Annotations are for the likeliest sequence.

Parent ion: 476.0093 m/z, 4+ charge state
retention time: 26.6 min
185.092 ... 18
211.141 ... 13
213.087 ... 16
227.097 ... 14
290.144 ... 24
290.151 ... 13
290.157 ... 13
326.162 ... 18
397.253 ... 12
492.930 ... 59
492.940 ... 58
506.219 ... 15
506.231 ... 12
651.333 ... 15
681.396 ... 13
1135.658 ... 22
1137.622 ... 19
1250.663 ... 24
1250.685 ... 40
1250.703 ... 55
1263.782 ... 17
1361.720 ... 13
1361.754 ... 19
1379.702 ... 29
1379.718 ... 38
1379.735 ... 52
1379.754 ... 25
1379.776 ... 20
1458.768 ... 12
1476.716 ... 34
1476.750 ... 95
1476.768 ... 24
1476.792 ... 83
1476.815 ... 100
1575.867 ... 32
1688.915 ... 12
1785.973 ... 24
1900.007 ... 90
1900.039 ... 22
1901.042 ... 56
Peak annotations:
ion	m/z
y12	1476.792
y12+++	492.930
y11	1379.735
y10	1250.685
y13	1575.867
y2	290.144
y15	1785.973
y9	1137.622
a2	185.092
b2	213.087
b6	651.333
y4	506.219
y11-H2O	1361.720
y12-H2O	1458.768
y14	1688.915
Leading candidate: DPLVPEIARIYKTDRD - very strong
Modified residues: none
Theoretical neutral mass: 1900.0054 Da
Precursor error: +1.4 ppm
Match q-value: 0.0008
Protein match: Ubiquitin-conjugating enzyme E2 D3 (UBE2D3, P61077)
Protein positions: 117-132
Measured neutral mass: 1900.008 Da
Residues the ladder does not order: A8-K12, T13-D14, R15-D16

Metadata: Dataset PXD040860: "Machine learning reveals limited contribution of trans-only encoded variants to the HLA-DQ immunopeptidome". Sample source (organism): Homo sapiens. Conditions of this sample: run type: fraction series; strain: IHW09043; material: HLA-homozygous B lymphoblastoid cells; medium: RPMI with 15% fetal bovine serum and sodium pyruvate; extract: HLA-DQ-bound peptides (SPVL3 antibody affinity eluate); fraction: RP-HPLC fraction 22. Take into account that no protease digestion was applied to these peptides. Instrument: TripleTOF 5600.